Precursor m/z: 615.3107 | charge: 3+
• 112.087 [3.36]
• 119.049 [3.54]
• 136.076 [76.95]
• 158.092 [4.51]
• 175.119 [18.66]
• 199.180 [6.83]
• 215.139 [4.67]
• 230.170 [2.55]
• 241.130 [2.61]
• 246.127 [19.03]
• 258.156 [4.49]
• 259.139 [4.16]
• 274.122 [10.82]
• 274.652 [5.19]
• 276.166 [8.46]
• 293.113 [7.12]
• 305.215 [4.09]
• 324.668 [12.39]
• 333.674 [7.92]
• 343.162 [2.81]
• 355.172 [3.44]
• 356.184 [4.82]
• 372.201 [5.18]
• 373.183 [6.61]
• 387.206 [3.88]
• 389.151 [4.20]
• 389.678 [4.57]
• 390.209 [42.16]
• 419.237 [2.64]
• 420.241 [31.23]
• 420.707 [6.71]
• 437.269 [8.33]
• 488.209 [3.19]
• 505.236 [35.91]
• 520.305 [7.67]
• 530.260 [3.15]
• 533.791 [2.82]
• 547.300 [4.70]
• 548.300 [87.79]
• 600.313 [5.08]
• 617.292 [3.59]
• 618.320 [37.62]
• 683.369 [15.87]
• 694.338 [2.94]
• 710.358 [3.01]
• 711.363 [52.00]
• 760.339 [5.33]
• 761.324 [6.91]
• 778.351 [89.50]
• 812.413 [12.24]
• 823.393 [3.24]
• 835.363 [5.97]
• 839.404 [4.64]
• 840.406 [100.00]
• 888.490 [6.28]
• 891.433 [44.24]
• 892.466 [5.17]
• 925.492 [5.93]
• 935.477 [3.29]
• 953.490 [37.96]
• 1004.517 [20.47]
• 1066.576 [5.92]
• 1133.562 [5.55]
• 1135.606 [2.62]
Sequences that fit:
#1 (tmtpro)-DQYELLC(cam)LDNTR (99%)
Elemental formula: C72[13C]7H127N19[15N]2O27S
Calculated mass: 1842.9107 Da
Precursor error: -0.2 ppm
Bond coverage: 11 of 11
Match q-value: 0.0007
From protein: Serotransferrin (TF, P02787)
Protein positions: 240-251
Precursor neutral mass: 1842.910 Da
Peak assignments: y(1) (175.119), y(2) (276.166), y(3) (390.209), y(4) (505.236), y(5) (618.320), y(6) (778.351), y(6) 2+ (389.678), y(7) (891.433), y(8) (1004.517), y(9) (1133.562), b(1) (420.241), b(2) (548.300), b(3) (711.363), b(4) (840.406), b(5) (953.490), b(6) (1066.576), y(1)-NH3 (158.092), y(2)-H2O (258.156), y(2)-NH3 (259.139), y(3)-H2O (372.201), y(3)-NH3 (373.183), y(4)-NH3 (488.209), y(5)-H2O (600.313), y(6)-H2O (760.339), y(6)-NH3 (761.324), b(3)-NH3 (694.338), b(5)-H2O (935.477), a(2) (520.305), a(3) (683.369), a(4) (812.413), a(5) (925.492), int(LC(cam)-CO) (246.127), int(LC(cam)) (274.122), int(YE) (293.113), int(LDN) (343.162), int(LLC(cam)) (387.206), int(C(cam)LD) (389.151), imm R-NH3 (112.087), imm Y (136.076), whole tag (305.215)

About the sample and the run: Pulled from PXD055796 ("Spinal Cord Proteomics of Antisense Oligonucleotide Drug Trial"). In terms of species, the sample is from Homo sapiens. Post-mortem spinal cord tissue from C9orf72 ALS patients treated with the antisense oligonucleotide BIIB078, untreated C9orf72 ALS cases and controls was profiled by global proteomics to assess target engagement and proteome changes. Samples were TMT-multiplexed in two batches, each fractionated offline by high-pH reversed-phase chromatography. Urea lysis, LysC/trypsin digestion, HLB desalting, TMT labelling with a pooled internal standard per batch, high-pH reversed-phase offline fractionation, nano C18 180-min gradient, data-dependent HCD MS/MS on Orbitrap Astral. Cleaved with trypsin. Which instrument and fragmentation? Orbitrap Astral and HCD.